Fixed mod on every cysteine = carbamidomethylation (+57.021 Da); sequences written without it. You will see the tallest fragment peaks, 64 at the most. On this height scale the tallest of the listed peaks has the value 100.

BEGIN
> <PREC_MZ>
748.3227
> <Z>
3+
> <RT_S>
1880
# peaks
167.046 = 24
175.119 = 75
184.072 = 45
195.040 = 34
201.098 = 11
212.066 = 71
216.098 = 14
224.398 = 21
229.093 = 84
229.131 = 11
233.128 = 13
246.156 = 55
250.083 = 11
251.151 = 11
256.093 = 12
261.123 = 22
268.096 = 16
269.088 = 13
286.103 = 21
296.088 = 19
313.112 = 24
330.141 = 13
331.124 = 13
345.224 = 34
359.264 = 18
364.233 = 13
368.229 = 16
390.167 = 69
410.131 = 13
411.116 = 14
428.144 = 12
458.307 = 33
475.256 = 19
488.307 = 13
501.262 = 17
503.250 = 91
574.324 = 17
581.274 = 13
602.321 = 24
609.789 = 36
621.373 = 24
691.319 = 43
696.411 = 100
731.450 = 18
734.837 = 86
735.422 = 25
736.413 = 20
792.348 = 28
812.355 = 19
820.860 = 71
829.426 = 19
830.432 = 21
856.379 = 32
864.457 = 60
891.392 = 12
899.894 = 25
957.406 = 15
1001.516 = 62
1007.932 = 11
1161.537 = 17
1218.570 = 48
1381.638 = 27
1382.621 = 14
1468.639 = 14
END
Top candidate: NNTDSAGN[+0.9840]SYGCHENYLVAR
Certainty: secure
Modifications: deamidation on N8; Elemental formula: C91H135N29O36S; Calculated monoisotopic mass: 2241.9345 Da; Mass error: +5.2 ppm; Share of listed intensity explained: 57%; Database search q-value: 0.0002; Protein's organism: Streptomyces peucetius; Observed mass: 2241.946 Da; Residues the ladder does not order: none
Labelled peaks: {"y1": 175.119, "a2": 201.098, "b2-NH3": 212.066, "internal NT": 216.098, "b2": 229.093, "y2-NH3": 229.131, "y2": 246.156, "b3-NH3": 313.112, "b3": 330.141, "internal NTD": 331.124, "y3": 345.224, "b4-NH3": 428.144, "y4": 458.307, "y8++": 501.262, "y9++": 581.274, "y10++": 609.789, "y5": 621.373, "y11++": 691.319, "y12++": 734.837, "y6": 735.422, "y13++": 792.348, "y14++": 820.860, "y15++": 856.379, "y7": 864.457, "y16++": 899.894, "y17++": 957.406, "y8": 1001.516, "y18++": 1007.932, "y9": 1161.537, "y10": 1218.570, "y11": 1381.638}

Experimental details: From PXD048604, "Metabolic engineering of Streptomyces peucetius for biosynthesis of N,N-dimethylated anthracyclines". Species sampled: Streptomyces peucetius subsp. caesius. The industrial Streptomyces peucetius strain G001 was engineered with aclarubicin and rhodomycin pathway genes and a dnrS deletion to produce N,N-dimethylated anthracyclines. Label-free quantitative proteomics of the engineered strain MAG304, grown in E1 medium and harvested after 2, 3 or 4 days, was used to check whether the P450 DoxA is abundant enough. Cleaved with trypsin. MS/MS on Q Exactive HF, fragmentation by HCD.